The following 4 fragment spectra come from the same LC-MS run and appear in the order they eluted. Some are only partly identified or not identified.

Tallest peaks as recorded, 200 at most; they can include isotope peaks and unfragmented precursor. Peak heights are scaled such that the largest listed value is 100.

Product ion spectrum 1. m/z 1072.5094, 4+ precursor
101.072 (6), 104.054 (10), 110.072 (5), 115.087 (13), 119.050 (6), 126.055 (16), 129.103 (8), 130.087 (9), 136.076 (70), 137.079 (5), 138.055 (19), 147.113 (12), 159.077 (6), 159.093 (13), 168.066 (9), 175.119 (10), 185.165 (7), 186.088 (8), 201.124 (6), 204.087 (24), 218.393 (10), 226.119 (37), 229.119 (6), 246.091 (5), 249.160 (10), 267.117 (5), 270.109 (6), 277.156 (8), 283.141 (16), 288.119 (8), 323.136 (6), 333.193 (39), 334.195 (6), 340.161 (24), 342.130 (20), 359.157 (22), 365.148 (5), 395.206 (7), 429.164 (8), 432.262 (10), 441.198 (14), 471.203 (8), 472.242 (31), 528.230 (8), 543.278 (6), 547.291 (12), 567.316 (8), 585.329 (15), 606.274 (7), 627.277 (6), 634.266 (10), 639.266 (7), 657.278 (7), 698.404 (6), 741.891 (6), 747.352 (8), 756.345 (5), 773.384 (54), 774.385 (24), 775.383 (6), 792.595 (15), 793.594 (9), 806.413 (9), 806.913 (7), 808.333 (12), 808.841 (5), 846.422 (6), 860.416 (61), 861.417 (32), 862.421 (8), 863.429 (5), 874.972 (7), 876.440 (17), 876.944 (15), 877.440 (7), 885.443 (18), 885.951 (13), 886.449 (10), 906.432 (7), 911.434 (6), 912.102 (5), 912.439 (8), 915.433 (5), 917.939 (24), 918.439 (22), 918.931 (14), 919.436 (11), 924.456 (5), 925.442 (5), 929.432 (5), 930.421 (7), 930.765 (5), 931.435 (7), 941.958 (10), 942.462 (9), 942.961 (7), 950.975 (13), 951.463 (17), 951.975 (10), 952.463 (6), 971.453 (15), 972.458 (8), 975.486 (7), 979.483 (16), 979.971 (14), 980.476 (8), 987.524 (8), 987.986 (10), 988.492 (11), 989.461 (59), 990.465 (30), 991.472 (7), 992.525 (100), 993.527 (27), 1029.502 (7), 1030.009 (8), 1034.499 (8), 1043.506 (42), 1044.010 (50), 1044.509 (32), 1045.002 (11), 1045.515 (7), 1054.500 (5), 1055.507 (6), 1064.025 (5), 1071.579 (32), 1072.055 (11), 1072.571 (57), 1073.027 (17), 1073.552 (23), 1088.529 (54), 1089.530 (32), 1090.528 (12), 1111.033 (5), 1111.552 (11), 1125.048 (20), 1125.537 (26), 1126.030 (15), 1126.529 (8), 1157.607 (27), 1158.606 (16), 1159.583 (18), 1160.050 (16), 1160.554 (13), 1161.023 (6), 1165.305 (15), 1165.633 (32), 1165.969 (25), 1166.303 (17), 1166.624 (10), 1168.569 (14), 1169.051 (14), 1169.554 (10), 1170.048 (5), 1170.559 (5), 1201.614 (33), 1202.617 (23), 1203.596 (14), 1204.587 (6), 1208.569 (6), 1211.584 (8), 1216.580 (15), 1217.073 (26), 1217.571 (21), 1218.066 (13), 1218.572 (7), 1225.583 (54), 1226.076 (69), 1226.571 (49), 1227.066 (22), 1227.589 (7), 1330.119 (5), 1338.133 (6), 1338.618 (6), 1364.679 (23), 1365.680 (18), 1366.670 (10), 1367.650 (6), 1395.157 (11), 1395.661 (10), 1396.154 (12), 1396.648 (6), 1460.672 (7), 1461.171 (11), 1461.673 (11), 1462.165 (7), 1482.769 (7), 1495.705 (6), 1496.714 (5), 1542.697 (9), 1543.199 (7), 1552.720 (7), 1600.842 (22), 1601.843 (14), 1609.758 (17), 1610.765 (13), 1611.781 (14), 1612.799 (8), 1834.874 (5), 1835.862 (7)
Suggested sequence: GTEAILIGHAGHPEVEGTMGQYSNPQGGMYLVESPEDVWK as its M+3 isotope
Confidence: 98%
Share of listed intensity explained: 64%
Peak annotations:
101.072	imm Q
104.054	imm M
110.072	imm H
129.103	y1-H2O
130.087	y1-NH3
136.076	imm Y
137.079	imm Y M+1
147.113	y1
159.077	b2
159.093	imm W
186.088	int GQ
201.124	int EV-CO
226.119	int PQ
229.119	int EV
246.091	int GGM
249.160	int YL-CO
270.109	b3-H2O
277.156	int YL
283.141	int PQG
288.119	b3
333.193	y2
334.195	y2 M+1
340.161	int NPQ
342.130	int PED
359.157	b4
365.148	int YSN
429.164	int SPED
432.262	y3
441.198	int PEDV
471.203	int PQGGM
472.242	b5
547.291	y4
567.316	b6-H2O
585.329	b6
627.277	int PEDVW
634.266	int PQGGMY
698.404	b7
741.891	b15++
773.384	y6
774.385	y6 M+1
775.383	y6 M+2
806.413	b16++
806.913	b16++ M+1
860.416	y7
861.417	y7 M+1
862.421	y7 M+2
863.429	y7 M+3
876.440	b18-H2O++
876.944	b18-H2O++ M+1
877.440	b18-H2O++ M+2
885.443	b18++
885.951	b18++ M+1
886.449	b18++ M+2
911.434	b27+++
917.939	y16++
918.439	y16++ M+1
941.958	b19-H2O++
942.462	b19-H2O++ M+1
942.961	b19-H2O++ M+2
950.975	b19++
971.453	y8-H2O
972.458	y8-H2O M+1
979.483	b20++
989.461	y8
990.465	y8 M+1
991.472	y8 M+2
1034.499	b21-H2O++
1043.506	b21++
1044.010	b21++ M+1
1044.509	b21++ M+2
1045.002	b21++ M+3
1088.529	y9
1089.530	y9 M+1
1090.528	y9 M+2
1125.048	b22++
1157.607	b12
1158.606	b12 M+1
1160.050	b23-NH3++
1160.554	b23-NH3++ M+1
1168.569	b23++
1201.614	y10
1202.617	y10 M+1
1216.580	b24-H2O++
1217.073	b24-NH3++
1217.571	b24-NH3++ M+1
1218.066	b24-NH3++ M+2
1218.572	b24-NH3++ M+3
1225.583	b24++
1226.076	b24++ M+1
1226.571	b24++ M+2
1227.066	b24++ M+3
1338.133	b26++
1364.679	y11
1365.680	y11 M+1
1395.157	b28++
1395.661	b28++ M+1
1396.154	b28++ M+2
1396.648	b28++ M+3
1460.672	b29++
1461.171	b29++ M+1
1461.673	b29++ M+2
1462.165	b29++ M+3
1482.769	b15
1495.705	y12
1496.714	y12 M+1
1609.758	y14
1610.765	y14 M+1
1611.781	y14 M+2
1834.874	y16
1835.862	y16 M+1

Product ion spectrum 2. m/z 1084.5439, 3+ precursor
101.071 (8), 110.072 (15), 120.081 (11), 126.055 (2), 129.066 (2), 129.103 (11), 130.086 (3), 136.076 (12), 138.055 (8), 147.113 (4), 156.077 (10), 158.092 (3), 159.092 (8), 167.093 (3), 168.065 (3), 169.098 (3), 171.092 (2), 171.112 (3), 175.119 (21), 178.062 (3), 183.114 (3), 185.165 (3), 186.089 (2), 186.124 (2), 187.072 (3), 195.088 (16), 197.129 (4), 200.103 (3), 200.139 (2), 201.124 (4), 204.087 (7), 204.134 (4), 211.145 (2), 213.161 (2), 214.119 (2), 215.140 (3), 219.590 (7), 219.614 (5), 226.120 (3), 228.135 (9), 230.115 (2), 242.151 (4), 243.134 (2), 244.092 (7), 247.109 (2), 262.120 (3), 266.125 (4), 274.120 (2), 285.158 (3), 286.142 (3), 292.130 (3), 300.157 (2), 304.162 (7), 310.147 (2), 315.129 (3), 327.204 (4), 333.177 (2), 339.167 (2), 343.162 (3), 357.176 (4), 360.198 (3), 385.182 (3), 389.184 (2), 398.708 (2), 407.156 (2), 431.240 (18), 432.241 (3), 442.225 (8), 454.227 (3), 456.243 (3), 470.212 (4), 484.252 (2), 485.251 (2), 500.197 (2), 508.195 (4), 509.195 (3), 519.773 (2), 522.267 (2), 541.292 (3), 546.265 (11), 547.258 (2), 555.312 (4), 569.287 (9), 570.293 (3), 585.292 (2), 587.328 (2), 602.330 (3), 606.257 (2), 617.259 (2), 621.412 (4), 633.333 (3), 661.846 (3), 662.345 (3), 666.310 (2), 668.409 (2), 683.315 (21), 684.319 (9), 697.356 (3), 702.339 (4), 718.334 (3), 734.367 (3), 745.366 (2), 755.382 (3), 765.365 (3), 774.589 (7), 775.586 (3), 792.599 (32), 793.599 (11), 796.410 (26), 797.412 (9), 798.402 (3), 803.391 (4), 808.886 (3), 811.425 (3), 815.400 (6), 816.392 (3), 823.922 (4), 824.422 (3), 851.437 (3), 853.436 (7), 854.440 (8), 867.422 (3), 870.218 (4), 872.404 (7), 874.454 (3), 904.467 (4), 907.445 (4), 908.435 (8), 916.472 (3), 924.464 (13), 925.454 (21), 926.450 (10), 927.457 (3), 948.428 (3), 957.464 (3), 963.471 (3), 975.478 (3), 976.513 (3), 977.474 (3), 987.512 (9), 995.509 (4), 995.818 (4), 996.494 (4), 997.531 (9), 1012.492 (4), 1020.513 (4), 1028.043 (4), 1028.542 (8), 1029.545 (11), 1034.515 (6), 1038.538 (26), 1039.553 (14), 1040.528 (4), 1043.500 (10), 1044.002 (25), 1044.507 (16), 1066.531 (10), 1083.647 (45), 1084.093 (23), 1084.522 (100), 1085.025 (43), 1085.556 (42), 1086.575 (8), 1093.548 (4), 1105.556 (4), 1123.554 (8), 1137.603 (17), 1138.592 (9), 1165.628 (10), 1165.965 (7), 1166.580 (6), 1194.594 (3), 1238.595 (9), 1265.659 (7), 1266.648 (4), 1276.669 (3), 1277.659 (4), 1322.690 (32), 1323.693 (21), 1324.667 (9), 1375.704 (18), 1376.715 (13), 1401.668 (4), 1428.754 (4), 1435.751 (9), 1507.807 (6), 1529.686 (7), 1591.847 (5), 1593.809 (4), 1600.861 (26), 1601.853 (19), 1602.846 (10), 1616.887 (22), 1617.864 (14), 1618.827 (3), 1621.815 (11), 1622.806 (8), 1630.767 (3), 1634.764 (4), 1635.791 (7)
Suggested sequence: GHAGFVNLQAQDYQVDALGQVIELHDAGQR as its M+2 isotope
Confidence: 99%
Share of listed intensity explained: 37%
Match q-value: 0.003
Peak annotations:
101.071	imm Q
110.072	imm H
120.081	imm F
129.066	int AG
136.076	imm Y
158.092	y1-NH3
167.093	a2
171.112	int LG
175.119	y1
185.165	int VI-CO
186.089	int GQ
186.124	int VN-CO
187.072	int DA
195.088	b2
200.103	int QA
200.139	int NL-CO
213.161	int VI
214.119	int VN
215.140	int IE-CO
228.135	int NL
242.151	int LQ
243.134	int IE
244.092	int QD
266.125	b3
285.158	int GQV
286.142	int VDA
292.130	int YQ
300.157	int DAL
315.129	int AQD
327.204	int VNL
343.162	int QVD
357.176	int DALG
360.198	y3
398.708	b8++
407.156	int QDY
431.240	y4
432.241	y4 M+1
454.227	b9-NH3++
470.212	b5
519.773	y9++
541.292	a6
546.265	y5
569.287	b6
570.293	b6 M+1
633.333	y11++
661.846	y12++
662.345	y12++ M+1
666.310	b7-NH3
683.315	b7
684.319	b7 M+1
765.365	b14++
796.410	b8
797.412	b8 M+1
811.425	y15++
872.404	b16++
907.445	b9-NH3
908.435	y8-NH3
916.472	y17-NH3++
924.464	b9
925.454	y8
926.450	y8 M+1
927.457	y8 M+2
995.509	b10
1020.513	y9-H2O
1038.538	y9
1105.556	b11-H2O
1123.554	b11
1137.603	y10
1238.595	b12
1265.659	y11
1322.690	y12
1323.693	y12 M+1
1401.668	b13
1435.751	y13
1529.686	b14
1621.815	y15
1622.806	y15 M+1

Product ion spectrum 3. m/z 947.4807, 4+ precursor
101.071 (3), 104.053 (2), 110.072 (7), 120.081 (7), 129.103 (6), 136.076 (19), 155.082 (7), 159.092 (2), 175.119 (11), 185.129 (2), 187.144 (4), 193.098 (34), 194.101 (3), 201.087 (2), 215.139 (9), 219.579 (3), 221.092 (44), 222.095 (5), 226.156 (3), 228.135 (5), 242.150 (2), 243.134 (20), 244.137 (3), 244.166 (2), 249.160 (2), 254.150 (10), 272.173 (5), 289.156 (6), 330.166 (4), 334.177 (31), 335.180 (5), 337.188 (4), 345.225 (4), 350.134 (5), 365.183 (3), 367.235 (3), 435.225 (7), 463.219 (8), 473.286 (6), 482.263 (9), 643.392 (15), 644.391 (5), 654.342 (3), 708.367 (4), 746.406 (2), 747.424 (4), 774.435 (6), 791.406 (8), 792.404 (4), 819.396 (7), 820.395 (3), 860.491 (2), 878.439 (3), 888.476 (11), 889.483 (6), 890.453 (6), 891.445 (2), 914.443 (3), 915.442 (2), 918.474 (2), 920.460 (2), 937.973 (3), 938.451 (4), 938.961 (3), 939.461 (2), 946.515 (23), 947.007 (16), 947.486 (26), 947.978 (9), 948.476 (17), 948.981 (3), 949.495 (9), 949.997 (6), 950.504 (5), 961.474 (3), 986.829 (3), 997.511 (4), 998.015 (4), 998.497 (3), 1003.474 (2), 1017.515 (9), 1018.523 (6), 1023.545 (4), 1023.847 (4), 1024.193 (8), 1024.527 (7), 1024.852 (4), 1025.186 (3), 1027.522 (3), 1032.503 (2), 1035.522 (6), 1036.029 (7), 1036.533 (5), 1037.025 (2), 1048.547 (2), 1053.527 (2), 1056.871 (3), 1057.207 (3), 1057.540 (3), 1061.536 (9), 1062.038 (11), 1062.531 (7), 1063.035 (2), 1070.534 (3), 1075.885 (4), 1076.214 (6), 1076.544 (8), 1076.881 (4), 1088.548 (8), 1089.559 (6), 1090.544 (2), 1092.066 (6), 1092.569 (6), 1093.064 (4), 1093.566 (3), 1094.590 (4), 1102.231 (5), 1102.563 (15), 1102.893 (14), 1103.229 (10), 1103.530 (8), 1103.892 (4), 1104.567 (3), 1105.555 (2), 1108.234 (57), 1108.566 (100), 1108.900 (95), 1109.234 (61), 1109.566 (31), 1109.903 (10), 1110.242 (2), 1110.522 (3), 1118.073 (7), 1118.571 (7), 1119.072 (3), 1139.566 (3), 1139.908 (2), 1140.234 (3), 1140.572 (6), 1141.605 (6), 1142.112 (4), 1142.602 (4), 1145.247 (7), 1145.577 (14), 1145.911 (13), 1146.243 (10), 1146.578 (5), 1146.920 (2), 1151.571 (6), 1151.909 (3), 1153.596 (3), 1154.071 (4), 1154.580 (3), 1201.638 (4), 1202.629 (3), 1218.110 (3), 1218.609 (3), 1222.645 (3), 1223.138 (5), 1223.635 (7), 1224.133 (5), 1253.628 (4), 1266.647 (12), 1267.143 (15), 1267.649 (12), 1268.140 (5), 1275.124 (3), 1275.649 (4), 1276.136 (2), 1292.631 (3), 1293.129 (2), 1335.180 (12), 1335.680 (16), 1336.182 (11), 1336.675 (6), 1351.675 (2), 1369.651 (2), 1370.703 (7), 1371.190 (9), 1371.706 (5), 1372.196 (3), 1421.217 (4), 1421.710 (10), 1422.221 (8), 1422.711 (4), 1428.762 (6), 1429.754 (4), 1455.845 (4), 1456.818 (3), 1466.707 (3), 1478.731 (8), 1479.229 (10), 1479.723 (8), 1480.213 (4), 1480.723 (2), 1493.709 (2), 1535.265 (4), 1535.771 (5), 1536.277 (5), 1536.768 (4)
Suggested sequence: GYLEPGVLDTAHSYVIGDRPTDVQLAENMGIQGLR as its M+2 isotope
Confidence: 99%
Share of listed intensity explained: 64%
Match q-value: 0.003
Peak annotations:
101.071	imm Q
104.053	imm M
110.072	imm H
136.076	imm Y
155.082	int PG
175.119	y1
185.129	int LA
193.098	a2
194.101	a2 M+1
201.087	int AE
215.139	int LE-CO
221.092	b2
222.095	b2 M+1
228.135	int VQ
242.150	int QL
243.134	int LE
244.137	int LE M+1
254.150	int PGV
330.166	int LDT
334.177	b3
335.180	b3 M+1
345.225	y3
367.235	int PGVL
435.225	a4
463.219	b4
473.286	y4
482.263	int PGVLD
643.392	y6
644.391	y6 M+1
654.342	int PTDVQL
774.435	y7
819.396	b23+++
888.476	y8
889.483	y8 M+1
890.453	y24+++
949.495	y17++
949.997	y17++ M+1
950.504	y17++ M+2
998.497	y18-NH3++
1017.515	y9
1018.523	y9 M+1
1023.847	y28+++
1027.522	b10-H2O
1035.522	y19++
1036.029	y19++ M+1
1036.533	y19++ M+2
1056.871	y29+++
1057.207	y29+++ M+1
1057.540	y29+++ M+2
1070.534	y10-H2O
1075.885	y30+++
1076.214	y30+++ M+1
1076.544	y30+++ M+2
1076.881	y30+++ M+3
1088.548	y10
1089.559	y10 M+1
1092.066	y20++
1092.569	y20++ M+1
1093.064	y20++ M+2
1093.566	y20++ M+3
1108.234	y31+++
1108.566	y31+++ M+1
1108.900	y31+++ M+2
1109.234	y31+++ M+3
1141.605	y21++
1142.112	y21++ M+1
1201.638	y11
1223.138	y22++
1223.635	y22++ M+1
1224.133	y22++ M+2
1253.628	b12
1266.647	y23++
1267.143	y23++ M+1
1267.649	y23++ M+2
1268.140	y23++ M+3
1292.631	b24++
1293.129	b24++ M+1
1335.180	y24++
1335.680	y24++ M+1
1336.182	y24++ M+2
1336.675	y24++ M+3
1370.703	y25++
1421.217	y26++
1421.710	y26++ M+1
1422.221	y26++ M+2
1422.711	y26++ M+3
1428.762	y13
1429.754	y13 M+1
1478.731	y27++
1479.229	y27++ M+1
1479.723	y27++ M+2
1480.213	y27++ M+3
1535.265	y28++
1535.771	y28++ M+1
1536.277	y28++ M+2
1536.768	y28++ M+3

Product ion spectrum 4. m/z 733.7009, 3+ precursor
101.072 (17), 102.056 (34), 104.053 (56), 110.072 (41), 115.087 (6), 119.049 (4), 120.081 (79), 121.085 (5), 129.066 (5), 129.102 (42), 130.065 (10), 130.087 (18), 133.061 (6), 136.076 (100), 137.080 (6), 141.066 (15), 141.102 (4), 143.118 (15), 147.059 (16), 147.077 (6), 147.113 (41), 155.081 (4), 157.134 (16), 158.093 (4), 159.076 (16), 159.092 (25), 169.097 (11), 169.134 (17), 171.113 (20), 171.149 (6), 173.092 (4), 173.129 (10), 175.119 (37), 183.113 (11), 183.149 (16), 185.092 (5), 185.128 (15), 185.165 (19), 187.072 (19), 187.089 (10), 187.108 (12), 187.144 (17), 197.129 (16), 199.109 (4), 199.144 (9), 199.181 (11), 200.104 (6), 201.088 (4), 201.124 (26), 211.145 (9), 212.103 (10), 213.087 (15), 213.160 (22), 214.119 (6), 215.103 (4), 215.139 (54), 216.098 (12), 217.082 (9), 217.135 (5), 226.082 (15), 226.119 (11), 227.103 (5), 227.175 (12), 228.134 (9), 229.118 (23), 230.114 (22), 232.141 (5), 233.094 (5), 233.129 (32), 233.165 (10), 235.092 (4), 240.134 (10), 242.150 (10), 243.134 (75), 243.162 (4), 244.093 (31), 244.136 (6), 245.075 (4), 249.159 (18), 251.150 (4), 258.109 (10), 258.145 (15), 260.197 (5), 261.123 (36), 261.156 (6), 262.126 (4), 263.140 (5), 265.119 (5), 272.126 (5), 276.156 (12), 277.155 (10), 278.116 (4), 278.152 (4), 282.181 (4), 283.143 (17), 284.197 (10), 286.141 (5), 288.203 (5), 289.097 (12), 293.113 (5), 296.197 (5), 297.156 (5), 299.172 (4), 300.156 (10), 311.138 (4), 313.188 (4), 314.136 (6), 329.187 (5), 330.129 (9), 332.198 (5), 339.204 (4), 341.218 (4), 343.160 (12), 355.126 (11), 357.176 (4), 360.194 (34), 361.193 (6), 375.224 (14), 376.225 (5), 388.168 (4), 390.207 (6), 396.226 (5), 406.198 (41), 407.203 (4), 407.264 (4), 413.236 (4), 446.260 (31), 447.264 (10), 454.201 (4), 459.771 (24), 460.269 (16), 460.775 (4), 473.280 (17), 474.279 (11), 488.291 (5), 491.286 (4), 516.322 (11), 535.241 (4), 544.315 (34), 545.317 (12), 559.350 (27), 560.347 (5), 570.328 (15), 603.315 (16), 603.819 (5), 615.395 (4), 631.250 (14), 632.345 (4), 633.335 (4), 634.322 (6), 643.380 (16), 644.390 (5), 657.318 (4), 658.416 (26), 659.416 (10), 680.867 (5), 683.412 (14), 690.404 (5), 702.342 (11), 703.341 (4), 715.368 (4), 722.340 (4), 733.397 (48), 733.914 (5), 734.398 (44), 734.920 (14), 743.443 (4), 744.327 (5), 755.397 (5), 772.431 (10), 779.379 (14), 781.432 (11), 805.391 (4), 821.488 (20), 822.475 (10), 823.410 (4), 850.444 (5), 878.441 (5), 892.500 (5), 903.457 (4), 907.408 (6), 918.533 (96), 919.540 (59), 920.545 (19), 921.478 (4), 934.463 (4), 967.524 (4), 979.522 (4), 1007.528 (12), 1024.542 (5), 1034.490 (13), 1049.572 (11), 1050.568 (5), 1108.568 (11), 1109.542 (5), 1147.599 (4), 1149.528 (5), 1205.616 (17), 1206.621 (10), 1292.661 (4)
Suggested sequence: IEYLGGC(+71.04)VNEMPYVLAVEK as its M+1 isotope
Confidence: 80%
Other contenders: IEYLGGC(+71.04)VN(+0.98)EMPYVLAVEK 15%
Peak annotations (best match):
102.056	imm E
104.053	imm M
129.102	y1-H2O
130.087	y1-NH3
136.076	imm Y
137.080	imm Y M+1
147.113	y1
215.139	a2
228.134	int LGG
243.134	b2
244.136	b2 M+1
258.145	y2-H2O
276.156	y2
284.197	int VLA
289.097	int GGC(+71.04)
300.156	int AVE
343.160	int VNE
360.194	int PYV
375.224	y3
376.225	int YVL
388.168	int C(+71.04)VN
406.198	b3
407.203	b3 M+1
446.260	y4
447.264	int YVLA
459.771	y8++
460.269	y8++ M+1
460.775	y8++ M+2
473.280	int PYVL
474.279	int PYVL M+1
544.315	int PYVLA
545.317	int PYVLA M+1
559.350	y5
643.380	int PYVLAV
658.416	y6
659.416	y6 M+1
821.488	y7
918.533	y8
919.540	y8 M+1
920.545	y8 M+2
1034.490	y18-NH3++
1049.572	y9
1050.568	y9 M+1
1149.528	b10
1292.661	y11

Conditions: Protease: trypsin. Acquisition instrument: Q Exactive.